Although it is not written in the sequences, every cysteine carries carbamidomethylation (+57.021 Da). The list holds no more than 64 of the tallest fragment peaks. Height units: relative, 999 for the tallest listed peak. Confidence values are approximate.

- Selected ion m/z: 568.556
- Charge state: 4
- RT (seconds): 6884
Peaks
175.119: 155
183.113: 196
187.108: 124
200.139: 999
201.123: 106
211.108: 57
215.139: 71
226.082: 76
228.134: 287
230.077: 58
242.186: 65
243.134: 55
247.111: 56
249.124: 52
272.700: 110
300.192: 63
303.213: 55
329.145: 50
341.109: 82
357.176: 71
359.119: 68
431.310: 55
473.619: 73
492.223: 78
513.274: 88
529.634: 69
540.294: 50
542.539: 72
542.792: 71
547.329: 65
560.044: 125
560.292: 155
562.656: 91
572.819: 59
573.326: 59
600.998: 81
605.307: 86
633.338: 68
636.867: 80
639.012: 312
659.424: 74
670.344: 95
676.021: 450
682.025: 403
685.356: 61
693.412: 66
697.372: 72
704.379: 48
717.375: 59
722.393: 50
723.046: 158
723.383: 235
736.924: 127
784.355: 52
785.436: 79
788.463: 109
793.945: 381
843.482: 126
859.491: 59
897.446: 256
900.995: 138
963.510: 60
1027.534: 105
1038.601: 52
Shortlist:
- NLENDVNSLKDQLEDLKKR 99%
Elemental formula: C95H163N29O35; Calculated monoisotopic mass: 2270.1866 Da; Protein match: Rho-associated protein kinase 2 (ROCK2, O75116); Protein's organism: Homo sapiens; Stretches of unproven order: N1-L2, D11-L13
Annotation: 175.119 y(1); 183.113 int(SL-H2O); 200.139 a(2); 201.123 int(SL); 211.108 b(2)-NH3; 215.139 int(LE-CO); 228.134 b(2); 230.077 int(ND); 242.186 int(LK); 243.134 int(LE); 272.700 y(4)(2+); 303.213 y(2); 329.145 int(NDV); 341.109 int(END-H2O); 357.176 b(3); 359.119 int(END); 431.310 y(3); 529.634 y(13)(3+); 562.656 y(14)(3+); 572.819 y(9)(2+); 573.326 y(9)(2+)+i; 600.998 y(15)(3+); 636.867 y(10)(2+); 639.012 y(16)(3+); 659.424 y(5); 682.025 y(17)(3+); 693.412 y(11)(2+); 736.924 y(12)(2+); 785.436 y(13)-NH3(2+); 788.463 y(6); 793.945 y(13)(2+); 843.482 y(14)(2+); 900.995 y(15)(2+)

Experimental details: Sample species: Homo sapiens. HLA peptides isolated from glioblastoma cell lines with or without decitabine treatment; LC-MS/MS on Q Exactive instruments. Precursors were fragmented using HCD.